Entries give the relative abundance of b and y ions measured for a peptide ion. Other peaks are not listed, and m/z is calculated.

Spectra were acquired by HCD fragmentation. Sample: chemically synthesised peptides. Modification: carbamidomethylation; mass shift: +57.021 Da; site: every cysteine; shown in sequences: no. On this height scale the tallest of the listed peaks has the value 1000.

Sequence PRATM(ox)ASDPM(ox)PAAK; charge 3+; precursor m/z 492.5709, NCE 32
147.113;228 = y(1)
287.144;456 = b(5)(2+)
315.668;612 = y(6)(2+)
322.663;179 = b(6)(2+)
366.179;115 = b(7)(2+)
373.181;89 = y(7)(2+)
386.240;569 = y(4)
423.692;246 = b(8)(2+)
426.246;175 = b(4)
472.219;100 = b(9)(2+)
573.281;295 = b(5)
630.328;1000 = y(6)
644.318;156 = b(6)
731.350;86 = b(7)
745.355;257 = y(7)
832.387;120 = y(8)
846.377;247 = b(8)
903.424;81 = y(9)

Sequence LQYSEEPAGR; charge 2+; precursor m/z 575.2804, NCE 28
175.119;7 = y(1)
232.140;12 = y(2)
242.150;586 = b(2)
265.140;1 = y(5)(2+)
303.178;8 = y(3)
329.661;1 = y(6)(2+)
373.177;6 = y(7)(2+)
400.230;191 = y(4)
405.213;57 = b(3)
454.709;20 = y(8)(2+)
492.245;11 = b(4)
518.738;34 = y(9)(2+)
529.273;100 = y(5)
621.288;6 = b(5)
658.315;98 = y(6)
745.348;314 = y(7)
750.330;10 = b(6)
908.411;1000 = y(8)
918.420;3 = b(8)
1036.469;15 = y(9)

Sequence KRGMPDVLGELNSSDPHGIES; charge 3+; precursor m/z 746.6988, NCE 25
392.710;124 = b(7)(2+)
449.252;244 = b(8)(2+)
473.265;523 = b(4)
477.763;137 = b(9)(2+)
542.284;1000 = b(10)(2+)
578.267;73 = y(11)(2+)
598.826;667 = b(11)(2+)
639.310;687 = y(6)
655.848;253 = b(12)(2+)
685.345;157 = b(6)
699.364;171 = b(13)(2+)
784.413;188 = b(7)
800.393;717 = b(15)(2+)
841.369;94 = y(8)
897.497;216 = b(8)
928.401;239 = y(9)
1002.502;113 = b(19)(2+)
1042.444;474 = y(10)
1083.562;183 = b(10)
1155.528;101 = y(11)

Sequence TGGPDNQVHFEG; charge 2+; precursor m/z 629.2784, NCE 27
159.076;222 = b(2)
205.082;68 = y(2)
216.098;169 = b(3)
313.151;21 = b(4)
352.150;168 = y(3)
428.178;122 = b(5)
453.707;119 = b(9)(2+)
489.209;489 = y(4)
521.733;1000 = y(9)(2+)
527.241;83 = b(10)(2+)
542.221;99 = b(6)
550.244;937 = y(10)(2+)
578.755;218 = y(11)(2+)
588.278;264 = y(5)
591.762;262 = b(11)(2+)
670.279;53 = b(7)
716.336;158 = y(6)
769.348;54 = b(8)
830.379;224 = y(7)
906.406;124 = b(9)
945.406;131 = y(8)
1042.459;187 = y(9)
1053.475;50 = b(10)
1099.480;129 = y(10)
1156.502;58 = y(11)

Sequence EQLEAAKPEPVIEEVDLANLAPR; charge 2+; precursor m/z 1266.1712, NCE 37
175.119;51 = y(1)
258.108;772 = b(2)
272.172;179 = y(2)
343.209;88 = y(3)
371.193;256 = b(3)
456.293;77 = y(4)
500.235;140 = b(4)
570.336;63 = y(5)
571.272;140 = b(5)
641.373;95 = y(6)
754.457;906 = y(7)
768.425;34 = y(14)(2+)
770.404;17 = b(7)
782.399;77 = b(14)(2+)
867.457;46 = b(8)
869.484;119 = y(8)
945.520;56 = y(17)(2+)
968.552;138 = y(9)
981.507;13 = b(18)(2+)
996.500;27 = b(9)
1097.595;140 = y(10)
1192.621;25 = b(11)
1226.638;148 = y(11)
1339.722;119 = y(12)
1438.790;26 = y(13)
1535.843;414 = y(14)
1664.885;49 = y(15)
1761.938;1000 = y(16)
1890.033;68 = y(17)
1961.070;29 = y(18)

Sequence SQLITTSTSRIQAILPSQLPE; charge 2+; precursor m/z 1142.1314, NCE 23
216.098;68 = b(2)
245.113;604 = y(2)
329.182;117 = b(3)
358.197;113 = y(3)
442.266;67 = b(4)
543.314;33 = b(5)
670.341;695 = y(6)
694.381;72 = b(13)(2+)
750.923;124 = b(14)(2+)
783.425;446 = y(7)
807.465;99 = b(15)(2+)
855.991;49 = b(16)(2+)
899.507;31 = b(17)(2+)
963.536;187 = b(18)(2+)
1020.078;556 = b(19)(2+)
1075.574;30 = b(10)
1095.604;26 = y(10)
1188.658;59 = b(11)
1316.717;94 = b(12)
1387.754;59 = b(13)
1500.838;542 = b(14)
1552.869;36 = y(14)
1613.922;1000 = b(15)
1639.901;53 = y(15)
1740.949;44 = y(16)
1798.007;27 = b(17)
1841.997;49 = y(17)
1926.065;33 = b(18)

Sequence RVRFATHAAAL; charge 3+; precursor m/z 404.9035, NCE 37
132.102;177 = y(1)
203.139;79 = y(2)
206.643;12 = b(3)(2+)
315.695;21 = b(5)(2+)
366.219;207 = b(6)(2+)
434.749;1000 = b(7)(2+)
470.267;268 = b(8)(2+)
505.786;107 = b(9)(2+)
541.304;12 = b(10)(2+)
731.431;43 = b(6)
868.490;16 = b(7)

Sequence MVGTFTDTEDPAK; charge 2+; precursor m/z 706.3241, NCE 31
147.113;167 = y(1)
218.150;51 = y(2)
231.116;548 = b(2)
288.138;249 = b(3)
315.203;830 = y(3)
389.185;121 = b(4)
430.230;206 = y(4)
512.235;28 = y(9)(2+)
536.254;23 = b(5)
559.272;74 = y(5)
640.804;35 = y(12)(2+)
660.320;163 = y(6)
775.347;244 = y(7)
876.395;525 = y(8)
1023.463;442 = y(9)
1124.511;144 = y(10)
1181.532;1000 = y(11)
1280.600;78 = y(12)

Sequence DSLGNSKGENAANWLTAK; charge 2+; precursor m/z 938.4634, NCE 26
147.113;55 = y(1)
218.150;203 = y(2)
319.198;520 = y(3)
373.172;48 = b(4)
432.282;159 = y(4)
487.215;108 = b(5)
574.247;156 = b(6)
618.361;115 = y(5)
629.787;29 = b(13)(2+)
651.844;31 = y(12)(2+)
695.360;106 = y(13)(2+)
702.342;109 = b(7)
722.826;261 = b(14)(2+)
732.404;132 = y(6)
752.381;168 = y(14)(2+)
759.363;50 = b(8)
780.892;420 = y(15)(2+)
803.441;159 = y(7)
829.892;48 = b(16)(2+)
837.434;329 = y(16)(2+)
874.478;119 = y(8)
880.950;1000 = y(17)(2+)
888.406;164 = b(9)
988.521;190 = y(9)
1002.449;46 = b(10)
1117.564;56 = y(10)
1144.523;110 = b(12)
1174.585;621 = y(11)
1258.566;123 = b(13)
1302.680;161 = y(12)
1389.712;104 = y(13)
1444.645;35 = b(14)
1560.776;43 = y(15)

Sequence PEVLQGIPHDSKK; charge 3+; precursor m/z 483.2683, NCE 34
147.113;417 = y(1)
227.103;631 = b(2)
307.666;76 = y(5)(2+)
326.171;342 = b(3)
356.193;557 = y(6)(2+)
362.240;133 = y(3)
439.255;130 = b(4)
441.246;40 = y(8)(2+)
477.267;235 = y(4)
505.275;86 = y(9)(2+)
561.817;97 = y(10)(2+)
567.314;94 = b(5)
611.351;51 = y(11)(2+)
614.326;219 = y(5)
624.335;314 = b(6)
675.872;79 = y(12)(2+)
711.378;1000 = y(6)
737.419;54 = b(7)
881.484;168 = y(8)

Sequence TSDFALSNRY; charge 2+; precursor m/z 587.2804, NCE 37
182.081;49 = y(1)
189.087;227 = b(2)
304.114;440 = b(3)
338.182;50 = y(2)
451.182;30 = b(4)
452.225;129 = y(3)
522.219;83 = b(5)
539.257;731 = y(4)
635.304;58 = b(6)
652.341;878 = y(5)
723.378;1000 = y(6)
870.447;567 = y(7)
985.474;456 = y(8)
1072.506;110 = y(9)

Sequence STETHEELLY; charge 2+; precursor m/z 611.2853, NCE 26
182.081;1000 = y(1)
189.087;37 = b(2)
295.165;290 = y(2)
318.130;4 = b(3)
343.143;1 = b(6)(2+)
407.664;43 = b(7)(2+)
408.249;9 = y(3)
419.177;2 = b(4)
464.206;105 = b(8)(2+)
520.748;47 = b(9)(2+)
556.236;33 = b(5)
685.279;53 = b(6)
803.393;4 = y(6)
814.321;240 = b(7)
904.441;8 = y(7)
927.405;824 = b(8)
1033.484;17 = y(8)
1040.490;409 = b(9)

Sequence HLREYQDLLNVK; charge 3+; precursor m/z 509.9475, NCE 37
147.113;229 = y(1)
246.181;60 = y(2)
251.150;56 = b(2)
268.651;41 = b(4)(2+)
350.182;28 = b(5)(2+)
360.224;43 = y(3)
407.251;22 = b(3)
414.212;77 = b(6)(2+)
471.725;1000 = b(7)(2+)
473.308;46 = y(4)
528.267;345 = b(8)(2+)
536.294;20 = b(4)
584.809;51 = b(9)(2+)
641.831;31 = b(10)(2+)
695.888;37 = y(11)(2+)
699.357;36 = b(5)
701.419;41 = y(6)
827.416;26 = b(6)
942.443;279 = b(7)
1055.527;129 = b(8)
1168.611;45 = b(9)
1282.654;28 = b(10)

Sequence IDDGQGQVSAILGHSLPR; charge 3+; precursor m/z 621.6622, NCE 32
175.119;107 = y(1)
229.118;441 = b(2)
272.172;304 = y(2)
305.177;106 = y(5)(2+)
333.688;78 = y(6)(2+)
344.145;181 = b(3)
385.256;134 = y(3)
390.230;146 = y(7)(2+)
401.167;49 = b(4)
446.772;90 = y(8)(2+)
472.288;343 = y(4)
482.290;128 = y(9)(2+)
525.806;356 = y(10)(2+)
529.225;53 = b(5)
575.341;313 = y(11)(2+)
586.247;24 = b(6)
609.347;265 = y(5)
639.370;80 = y(12)(2+)
666.368;1000 = y(6)
667.881;680 = y(13)(2+)
714.305;24 = b(7)
731.910;50 = y(14)(2+)
760.421;241 = y(15)(2+)
779.452;789 = y(7)
817.934;259 = y(16)(2+)
875.448;290 = y(17)(2+)
892.536;372 = y(8)
963.573;273 = y(9)
971.443;42 = b(10)
1050.605;816 = y(10)
1084.527;28 = b(11)
1149.674;338 = y(11)
1277.732;44 = y(12)
1334.754;110 = y(13)